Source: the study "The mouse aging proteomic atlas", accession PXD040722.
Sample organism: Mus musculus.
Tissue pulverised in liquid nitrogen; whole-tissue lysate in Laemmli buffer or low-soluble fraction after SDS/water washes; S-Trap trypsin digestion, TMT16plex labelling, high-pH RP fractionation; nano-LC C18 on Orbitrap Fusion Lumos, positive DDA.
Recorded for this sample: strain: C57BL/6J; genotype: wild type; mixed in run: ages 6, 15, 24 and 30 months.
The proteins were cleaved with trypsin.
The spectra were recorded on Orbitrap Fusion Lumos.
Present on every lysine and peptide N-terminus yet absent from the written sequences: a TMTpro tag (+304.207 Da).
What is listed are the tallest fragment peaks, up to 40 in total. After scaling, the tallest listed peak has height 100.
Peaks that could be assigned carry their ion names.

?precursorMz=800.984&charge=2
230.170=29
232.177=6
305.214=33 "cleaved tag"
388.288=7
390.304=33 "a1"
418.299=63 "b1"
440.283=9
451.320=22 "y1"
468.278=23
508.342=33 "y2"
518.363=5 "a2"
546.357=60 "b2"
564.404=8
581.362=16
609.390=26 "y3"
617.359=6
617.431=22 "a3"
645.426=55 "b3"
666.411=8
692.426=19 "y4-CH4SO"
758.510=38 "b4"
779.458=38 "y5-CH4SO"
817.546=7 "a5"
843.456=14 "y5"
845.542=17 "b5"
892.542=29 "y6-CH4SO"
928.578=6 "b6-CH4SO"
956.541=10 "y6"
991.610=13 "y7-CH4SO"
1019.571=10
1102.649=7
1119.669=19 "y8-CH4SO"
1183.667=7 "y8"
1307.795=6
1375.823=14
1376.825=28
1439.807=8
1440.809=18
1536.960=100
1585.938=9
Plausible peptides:
  IQVLSM[+15.9949]TGK (confidence 0.99)
Formula: C58[13C]14H127N13[15N]4O20S | Theoretical neutral mass: 1599.9515 Da | Intensity explained: 65% | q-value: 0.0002 | Protein: Mitochondrial ornithine transporter 1 (Slc25a15, Q9WVD5) | Taxon: Mus musculus | Measured neutral mass: 1599.953 Da | Order not fixed by the main ion series: none